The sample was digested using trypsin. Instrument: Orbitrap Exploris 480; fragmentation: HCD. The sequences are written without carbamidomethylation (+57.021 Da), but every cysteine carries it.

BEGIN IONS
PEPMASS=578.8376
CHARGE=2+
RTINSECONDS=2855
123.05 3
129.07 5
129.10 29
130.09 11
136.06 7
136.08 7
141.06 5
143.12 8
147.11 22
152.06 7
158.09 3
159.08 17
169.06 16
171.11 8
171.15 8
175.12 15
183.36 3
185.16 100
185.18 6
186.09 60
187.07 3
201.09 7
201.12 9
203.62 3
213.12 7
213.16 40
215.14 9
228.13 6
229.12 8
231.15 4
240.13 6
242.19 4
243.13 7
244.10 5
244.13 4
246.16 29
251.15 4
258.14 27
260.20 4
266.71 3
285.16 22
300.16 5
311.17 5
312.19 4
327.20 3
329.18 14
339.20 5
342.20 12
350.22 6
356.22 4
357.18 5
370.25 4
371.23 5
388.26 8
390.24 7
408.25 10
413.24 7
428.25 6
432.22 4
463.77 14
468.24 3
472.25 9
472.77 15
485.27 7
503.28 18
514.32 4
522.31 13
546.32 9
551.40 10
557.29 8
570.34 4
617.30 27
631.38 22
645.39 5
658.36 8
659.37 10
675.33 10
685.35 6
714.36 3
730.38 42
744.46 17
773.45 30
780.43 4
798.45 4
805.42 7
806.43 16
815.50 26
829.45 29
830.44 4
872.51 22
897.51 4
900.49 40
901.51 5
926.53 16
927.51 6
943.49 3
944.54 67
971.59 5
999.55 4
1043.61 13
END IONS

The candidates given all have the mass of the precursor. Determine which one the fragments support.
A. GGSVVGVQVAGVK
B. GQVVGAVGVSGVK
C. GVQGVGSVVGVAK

Option B.

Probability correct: 99%
Annotated peaks: [(186.09, "b2"), (773.45, "y9"), (129.10, "y1-18"), (285.16, "b3"), (147.11, "y1"), (872.51, "y10"), (169.06, "b2-17"), (130.09, "y1-17"), (546.32, "y6"), (390.24, "y4"), (428.25, "y10-17^2+"), (971.59, "y11"), (645.39, "y7"), (158.09, "a2")]